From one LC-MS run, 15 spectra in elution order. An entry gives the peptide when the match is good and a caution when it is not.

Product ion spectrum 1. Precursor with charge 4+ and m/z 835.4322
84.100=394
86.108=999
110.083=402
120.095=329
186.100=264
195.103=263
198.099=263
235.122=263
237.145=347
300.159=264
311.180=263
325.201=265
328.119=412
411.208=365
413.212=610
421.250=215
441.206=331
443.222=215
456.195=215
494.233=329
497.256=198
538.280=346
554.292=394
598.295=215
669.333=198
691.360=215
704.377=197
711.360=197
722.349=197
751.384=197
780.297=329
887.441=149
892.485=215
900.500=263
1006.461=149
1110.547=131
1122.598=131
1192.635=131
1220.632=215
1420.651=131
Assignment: none found

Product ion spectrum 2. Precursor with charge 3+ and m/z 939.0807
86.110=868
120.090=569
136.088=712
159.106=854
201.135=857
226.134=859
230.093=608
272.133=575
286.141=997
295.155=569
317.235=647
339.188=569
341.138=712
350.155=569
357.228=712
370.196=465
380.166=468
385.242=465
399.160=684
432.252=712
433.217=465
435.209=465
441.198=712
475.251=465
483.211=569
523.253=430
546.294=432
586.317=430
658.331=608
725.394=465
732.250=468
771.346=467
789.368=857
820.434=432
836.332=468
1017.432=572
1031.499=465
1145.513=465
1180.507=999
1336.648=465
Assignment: not identified

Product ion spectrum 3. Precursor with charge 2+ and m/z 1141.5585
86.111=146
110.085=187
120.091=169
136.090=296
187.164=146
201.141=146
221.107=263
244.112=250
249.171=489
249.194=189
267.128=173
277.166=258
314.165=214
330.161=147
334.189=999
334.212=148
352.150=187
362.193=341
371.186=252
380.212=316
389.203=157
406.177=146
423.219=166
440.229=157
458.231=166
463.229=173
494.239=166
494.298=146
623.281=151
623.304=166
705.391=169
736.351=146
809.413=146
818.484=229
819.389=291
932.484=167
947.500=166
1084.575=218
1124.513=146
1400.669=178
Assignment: no peptide assigned

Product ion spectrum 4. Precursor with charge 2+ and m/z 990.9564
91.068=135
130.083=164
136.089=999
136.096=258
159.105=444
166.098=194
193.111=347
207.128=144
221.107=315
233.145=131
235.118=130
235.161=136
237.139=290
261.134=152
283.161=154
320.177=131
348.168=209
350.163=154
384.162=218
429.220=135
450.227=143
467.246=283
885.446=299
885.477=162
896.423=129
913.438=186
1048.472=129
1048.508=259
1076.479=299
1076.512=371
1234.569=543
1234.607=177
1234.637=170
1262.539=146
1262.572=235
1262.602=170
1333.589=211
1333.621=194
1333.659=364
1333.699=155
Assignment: YFRPYSVYWVYGYAF, probability 90%
Peak annotations:
450.23	b3-NH3
467.25	b3
896.42	b7-NH3
913.44	b7
1076.51	b8
1234.61	a9
1262.60	b9

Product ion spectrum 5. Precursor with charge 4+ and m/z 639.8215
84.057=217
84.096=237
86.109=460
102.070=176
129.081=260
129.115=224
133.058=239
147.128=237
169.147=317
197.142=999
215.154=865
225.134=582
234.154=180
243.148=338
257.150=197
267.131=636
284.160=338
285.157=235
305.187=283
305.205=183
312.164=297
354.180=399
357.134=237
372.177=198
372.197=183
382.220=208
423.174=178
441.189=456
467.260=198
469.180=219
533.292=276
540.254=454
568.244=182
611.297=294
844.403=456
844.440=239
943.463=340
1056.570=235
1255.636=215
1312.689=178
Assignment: no confident match

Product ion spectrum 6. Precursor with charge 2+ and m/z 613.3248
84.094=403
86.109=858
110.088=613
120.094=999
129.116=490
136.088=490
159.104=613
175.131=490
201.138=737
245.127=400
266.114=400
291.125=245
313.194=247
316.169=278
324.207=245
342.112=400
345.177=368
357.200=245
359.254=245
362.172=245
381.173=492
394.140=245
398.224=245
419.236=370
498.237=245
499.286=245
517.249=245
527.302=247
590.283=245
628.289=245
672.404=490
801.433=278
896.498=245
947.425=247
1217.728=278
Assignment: no peptide assigned

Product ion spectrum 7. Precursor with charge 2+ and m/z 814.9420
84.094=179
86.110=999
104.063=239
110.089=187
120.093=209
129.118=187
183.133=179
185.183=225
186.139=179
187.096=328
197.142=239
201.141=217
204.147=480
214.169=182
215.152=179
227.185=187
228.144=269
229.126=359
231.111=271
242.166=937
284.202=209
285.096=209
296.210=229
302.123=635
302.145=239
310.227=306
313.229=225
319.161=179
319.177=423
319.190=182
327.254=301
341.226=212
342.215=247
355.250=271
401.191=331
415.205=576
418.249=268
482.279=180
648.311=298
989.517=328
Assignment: unassigned

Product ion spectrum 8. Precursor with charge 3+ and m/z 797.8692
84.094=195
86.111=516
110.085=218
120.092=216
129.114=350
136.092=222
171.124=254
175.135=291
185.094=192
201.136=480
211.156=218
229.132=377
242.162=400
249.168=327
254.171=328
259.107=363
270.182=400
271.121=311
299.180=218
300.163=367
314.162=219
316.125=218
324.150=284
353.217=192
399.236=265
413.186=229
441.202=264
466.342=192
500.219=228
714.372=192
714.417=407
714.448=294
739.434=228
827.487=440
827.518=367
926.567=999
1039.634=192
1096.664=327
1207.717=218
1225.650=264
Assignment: no confident match

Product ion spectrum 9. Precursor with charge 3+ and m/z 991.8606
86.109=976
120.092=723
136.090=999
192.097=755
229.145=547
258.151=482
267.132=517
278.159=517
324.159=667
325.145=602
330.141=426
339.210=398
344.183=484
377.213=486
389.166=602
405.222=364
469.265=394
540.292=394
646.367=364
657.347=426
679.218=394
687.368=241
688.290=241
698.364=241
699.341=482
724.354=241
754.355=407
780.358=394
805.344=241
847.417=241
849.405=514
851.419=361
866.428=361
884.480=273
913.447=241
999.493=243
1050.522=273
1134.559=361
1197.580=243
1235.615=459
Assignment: unidentified

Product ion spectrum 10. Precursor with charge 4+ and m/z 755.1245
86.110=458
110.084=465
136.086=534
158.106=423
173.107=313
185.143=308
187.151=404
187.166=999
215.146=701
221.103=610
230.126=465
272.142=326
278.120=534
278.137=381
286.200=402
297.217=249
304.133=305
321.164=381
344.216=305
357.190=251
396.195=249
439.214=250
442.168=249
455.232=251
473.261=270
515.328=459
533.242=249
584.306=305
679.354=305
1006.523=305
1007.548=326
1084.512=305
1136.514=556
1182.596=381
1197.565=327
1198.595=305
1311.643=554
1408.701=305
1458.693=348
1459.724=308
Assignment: unidentified

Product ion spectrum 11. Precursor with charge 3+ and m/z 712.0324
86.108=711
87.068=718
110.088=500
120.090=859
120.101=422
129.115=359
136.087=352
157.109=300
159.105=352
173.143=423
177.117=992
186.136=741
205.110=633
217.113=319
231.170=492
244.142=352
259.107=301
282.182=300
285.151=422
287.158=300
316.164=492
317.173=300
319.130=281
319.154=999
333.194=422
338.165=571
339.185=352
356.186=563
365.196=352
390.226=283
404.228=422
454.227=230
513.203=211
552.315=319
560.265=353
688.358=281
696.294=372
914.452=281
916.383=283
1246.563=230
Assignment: none found

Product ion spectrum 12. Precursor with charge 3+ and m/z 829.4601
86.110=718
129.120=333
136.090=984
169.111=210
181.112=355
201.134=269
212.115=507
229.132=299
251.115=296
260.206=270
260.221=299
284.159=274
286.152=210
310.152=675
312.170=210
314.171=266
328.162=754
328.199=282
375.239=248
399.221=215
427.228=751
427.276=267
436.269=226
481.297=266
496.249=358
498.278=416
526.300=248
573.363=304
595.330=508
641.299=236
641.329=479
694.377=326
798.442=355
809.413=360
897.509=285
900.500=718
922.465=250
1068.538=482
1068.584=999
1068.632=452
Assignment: unidentified

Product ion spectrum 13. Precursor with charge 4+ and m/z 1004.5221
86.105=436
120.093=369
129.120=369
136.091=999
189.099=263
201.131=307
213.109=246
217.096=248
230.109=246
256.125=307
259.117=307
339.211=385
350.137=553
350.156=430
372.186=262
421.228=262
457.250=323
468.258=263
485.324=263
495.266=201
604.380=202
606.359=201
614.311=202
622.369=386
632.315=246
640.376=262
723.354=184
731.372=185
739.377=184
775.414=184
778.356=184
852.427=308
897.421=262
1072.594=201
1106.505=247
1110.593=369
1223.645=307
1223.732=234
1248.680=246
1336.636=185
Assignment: DAYVLSYEEIDQKIEELLAIGGTQILFQGGVHPQLK, probability 60%; alternatively none of these, probability 40%
Peak annotations:
350.14	b3
485.32	y4
622.37	y5
1110.59	y10
1223.73	y11

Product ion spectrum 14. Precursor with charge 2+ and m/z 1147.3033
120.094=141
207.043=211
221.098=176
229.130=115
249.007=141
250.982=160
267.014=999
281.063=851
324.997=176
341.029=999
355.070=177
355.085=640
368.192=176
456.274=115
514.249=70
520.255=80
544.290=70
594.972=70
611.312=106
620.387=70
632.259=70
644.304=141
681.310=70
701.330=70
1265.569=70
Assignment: no confident match

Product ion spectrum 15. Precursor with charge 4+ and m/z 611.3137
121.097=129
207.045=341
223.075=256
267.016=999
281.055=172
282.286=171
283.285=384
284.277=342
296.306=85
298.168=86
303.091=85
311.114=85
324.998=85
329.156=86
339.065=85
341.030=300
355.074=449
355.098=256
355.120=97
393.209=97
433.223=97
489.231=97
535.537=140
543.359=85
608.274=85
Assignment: not identified

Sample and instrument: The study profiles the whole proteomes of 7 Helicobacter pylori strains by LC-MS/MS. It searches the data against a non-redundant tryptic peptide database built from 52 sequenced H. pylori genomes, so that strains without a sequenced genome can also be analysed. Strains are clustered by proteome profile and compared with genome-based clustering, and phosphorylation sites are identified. Conditions of this sample: organism: Helicobacter pylori. Digestion of the proteins employed trypsin.